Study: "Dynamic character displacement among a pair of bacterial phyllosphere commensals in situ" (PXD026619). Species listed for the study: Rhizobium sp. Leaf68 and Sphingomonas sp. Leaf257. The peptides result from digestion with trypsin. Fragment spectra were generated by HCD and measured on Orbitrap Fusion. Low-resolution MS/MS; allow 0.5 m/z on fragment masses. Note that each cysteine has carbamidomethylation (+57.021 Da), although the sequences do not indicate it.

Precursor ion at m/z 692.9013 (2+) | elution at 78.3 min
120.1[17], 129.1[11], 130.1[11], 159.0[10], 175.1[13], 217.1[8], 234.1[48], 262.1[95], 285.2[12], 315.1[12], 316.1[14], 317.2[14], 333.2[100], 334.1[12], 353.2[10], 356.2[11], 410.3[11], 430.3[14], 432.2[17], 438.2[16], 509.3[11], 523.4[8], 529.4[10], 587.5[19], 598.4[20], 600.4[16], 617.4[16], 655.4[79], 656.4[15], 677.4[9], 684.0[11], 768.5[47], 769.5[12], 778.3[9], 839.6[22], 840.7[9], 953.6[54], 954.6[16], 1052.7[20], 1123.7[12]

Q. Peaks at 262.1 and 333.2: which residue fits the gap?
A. The match is alanine (A): gap 71.1, residue mass 71.0.

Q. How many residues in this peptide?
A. It has 14 residues.

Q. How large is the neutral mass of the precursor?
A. 1383.788 Da; that is (m/z − 1.00728) times 2.

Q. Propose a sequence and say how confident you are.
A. NFAVNAIGPALVAK
Estimated probability: 0.99
Could also be: -

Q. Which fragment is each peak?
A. 120.1 imm(F), 129.1 y(1)-H2O, 130.1 y(1)-NH3, 234.1 a(2), 262.1 b(2), 315.1 b(3)-H2O, 316.1 b(3)-NH3, 317.2 y(3), 333.2 b(3), 430.3 y(4), 432.2 b(4), 598.4 y(6), 600.4 b(6)-NH3, 617.4 b(6), 655.4 y(7), 656.4 y(7) 13C, 684.0 parent-H2O 2+, 768.5 y(8), 769.5 y(8) 13C, 839.6 y(9), 840.7 y(9) 13C, 953.6 y(10), 954.6 y(10) 13C, 1052.7 y(11), 1123.7 y(12)

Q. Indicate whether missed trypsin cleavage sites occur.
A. No.

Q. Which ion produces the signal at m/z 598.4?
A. That peak, m/z 598.4, is y(6): the last 6 residues (PALVAK), charge 1+.